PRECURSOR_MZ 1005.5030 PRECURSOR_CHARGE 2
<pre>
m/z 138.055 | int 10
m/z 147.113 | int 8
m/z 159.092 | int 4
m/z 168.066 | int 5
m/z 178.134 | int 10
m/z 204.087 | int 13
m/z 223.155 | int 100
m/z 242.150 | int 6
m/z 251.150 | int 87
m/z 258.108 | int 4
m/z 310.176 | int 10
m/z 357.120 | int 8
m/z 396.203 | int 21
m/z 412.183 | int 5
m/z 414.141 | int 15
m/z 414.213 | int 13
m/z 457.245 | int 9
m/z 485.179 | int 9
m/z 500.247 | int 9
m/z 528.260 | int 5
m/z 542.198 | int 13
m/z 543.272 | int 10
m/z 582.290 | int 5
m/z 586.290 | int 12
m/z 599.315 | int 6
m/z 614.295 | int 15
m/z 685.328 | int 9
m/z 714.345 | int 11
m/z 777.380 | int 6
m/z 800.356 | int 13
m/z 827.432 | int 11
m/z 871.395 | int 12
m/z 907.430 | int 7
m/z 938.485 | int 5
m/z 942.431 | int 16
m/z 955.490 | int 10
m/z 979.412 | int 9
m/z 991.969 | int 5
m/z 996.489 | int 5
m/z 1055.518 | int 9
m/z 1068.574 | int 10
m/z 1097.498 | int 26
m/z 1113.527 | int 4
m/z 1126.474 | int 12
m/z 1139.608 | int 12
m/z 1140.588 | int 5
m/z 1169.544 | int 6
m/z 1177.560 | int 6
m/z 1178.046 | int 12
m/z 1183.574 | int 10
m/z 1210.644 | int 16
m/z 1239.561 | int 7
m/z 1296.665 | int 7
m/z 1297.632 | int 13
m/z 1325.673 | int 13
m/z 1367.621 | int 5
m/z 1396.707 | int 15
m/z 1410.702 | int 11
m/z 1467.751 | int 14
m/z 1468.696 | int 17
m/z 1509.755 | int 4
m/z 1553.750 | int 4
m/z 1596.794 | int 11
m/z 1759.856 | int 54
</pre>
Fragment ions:
- y1, 147.113
- y2, 310.176
- y3, 457.245
- y4, 586.290
- y5, 714.345
- y6, 827.432
- y7, 955.490
- y8, 1068.574
- y9, 1139.608
- y10, 1210.644
- y11, 1325.673
- y12, 1396.707
- y13, 1467.751
- y14, 1596.794
- y15, 1759.856
- b2, 251.150
- b3, 414.213
- b5, 614.295
- b6, 685.328
- b7, 800.356
- b8, 871.395
- b9, 942.431
- b10, 1055.518
- b10²⁺, 528.260
- b11, 1183.574
- b12, 1296.665
- b14, 1553.750
- b14²⁺, 777.380
- b3-H2O, 396.203
- a2, 223.155
- precursor-H2O²⁺, 996.489
- LQ internal, 242.150
- QE internal, 258.108
Call: HIYEAADAALQLQEFYK
P(correct): 0.99
Alternatives: none
Formula: C93H136N22O28
Calculated mass: 2008.9894 Da
Share of listed intensity explained: 67%
Bond coverage: 15 of 16
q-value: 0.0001
Source protein: Inter-alpha-trypsin inhibitor heavy chain H4-like (PSYICH_LOCUS14615, A0A9P0D959)
Taxon: Psylliodes chrysocephalus
Precursor neutral mass: 2008.991 Da

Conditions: Species sampled: Psylliodes chrysocephalus. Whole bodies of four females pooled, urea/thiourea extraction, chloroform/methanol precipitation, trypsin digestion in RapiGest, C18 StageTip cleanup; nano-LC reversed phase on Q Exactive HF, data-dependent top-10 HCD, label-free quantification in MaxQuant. Sample details: material: whole body, adult females (pool of 4). Peptides were generated by digestion with trypsin. The peptide ions were fragmented by HCD.